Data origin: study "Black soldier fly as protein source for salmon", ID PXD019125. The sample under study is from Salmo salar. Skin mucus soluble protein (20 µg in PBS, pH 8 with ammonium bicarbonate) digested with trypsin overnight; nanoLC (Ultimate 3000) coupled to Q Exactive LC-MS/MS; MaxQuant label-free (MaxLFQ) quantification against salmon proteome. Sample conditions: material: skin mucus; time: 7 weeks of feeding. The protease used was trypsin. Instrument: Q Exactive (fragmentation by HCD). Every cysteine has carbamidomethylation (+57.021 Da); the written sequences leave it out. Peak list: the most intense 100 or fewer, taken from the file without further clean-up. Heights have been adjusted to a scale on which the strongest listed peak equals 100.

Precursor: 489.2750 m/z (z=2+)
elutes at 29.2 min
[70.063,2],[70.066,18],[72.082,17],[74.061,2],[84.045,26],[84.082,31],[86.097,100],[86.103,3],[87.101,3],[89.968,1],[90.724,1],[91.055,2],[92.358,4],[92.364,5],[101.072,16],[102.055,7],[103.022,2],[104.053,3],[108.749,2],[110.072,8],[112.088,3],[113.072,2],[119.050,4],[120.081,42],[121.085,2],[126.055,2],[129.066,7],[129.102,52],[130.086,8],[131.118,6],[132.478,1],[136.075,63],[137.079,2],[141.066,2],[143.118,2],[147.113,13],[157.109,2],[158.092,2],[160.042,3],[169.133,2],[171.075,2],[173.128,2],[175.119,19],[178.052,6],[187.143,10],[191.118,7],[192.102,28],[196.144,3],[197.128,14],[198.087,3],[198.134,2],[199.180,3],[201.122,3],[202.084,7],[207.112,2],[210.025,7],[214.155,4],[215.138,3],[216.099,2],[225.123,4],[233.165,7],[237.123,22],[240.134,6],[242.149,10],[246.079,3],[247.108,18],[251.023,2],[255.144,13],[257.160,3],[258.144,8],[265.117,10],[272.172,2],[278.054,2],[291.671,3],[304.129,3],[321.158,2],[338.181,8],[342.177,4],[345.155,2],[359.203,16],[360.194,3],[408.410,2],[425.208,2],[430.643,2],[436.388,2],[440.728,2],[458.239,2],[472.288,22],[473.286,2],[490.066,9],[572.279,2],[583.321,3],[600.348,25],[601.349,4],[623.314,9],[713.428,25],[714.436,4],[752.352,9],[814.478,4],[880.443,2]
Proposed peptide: YTLQISPR
ID confidence: 0.99
Modified residues: none | Chemical formula: C44H72N12O13 | Calculated mass: 976.5342 Da | Intensity explained: 55% | Bond coverage: 7 of 7 | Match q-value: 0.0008 | Observed mass: 976.535 Da | Stretches of unproven order: none
Ion assignments: 70.066 is imm(P); 74.061 is imm(T); 84.045 is imm(Q-NH3); 86.097 is imm(L/I); 87.101 is imm(L/I) 13C; 101.072 is imm(Q); 112.088 is imm(R-NH3); 136.075 is imm(Y); 137.079 is imm(Y) 13C; 157.109 is y1-H2O; 158.092 is y1-NH3; 173.128 is internal IS-CO; 175.119 is y1; 187.143 is internal TL-CO; 197.128 is internal TL-H2O; 198.134 is internal TL-H2O 13C; 201.122 is internal IS; 214.155 is internal LQ-CO; 215.138 is internal TL; 237.123 is a2; 242.149 is internal LQ; 247.108 is b2-H2O; 255.144 is y2-NH3; 265.117 is b2; 272.172 is y2; 291.671 is y5-H2O 2+; 342.177 is y3-NH3; 359.203 is y3; 360.194 is b3-H2O; 472.288 is y4; 583.321 is y5-NH3; 600.348 is y5; 601.349 is y5 13C; 713.428 is y6; 714.436 is y6 13C; 814.478 is y7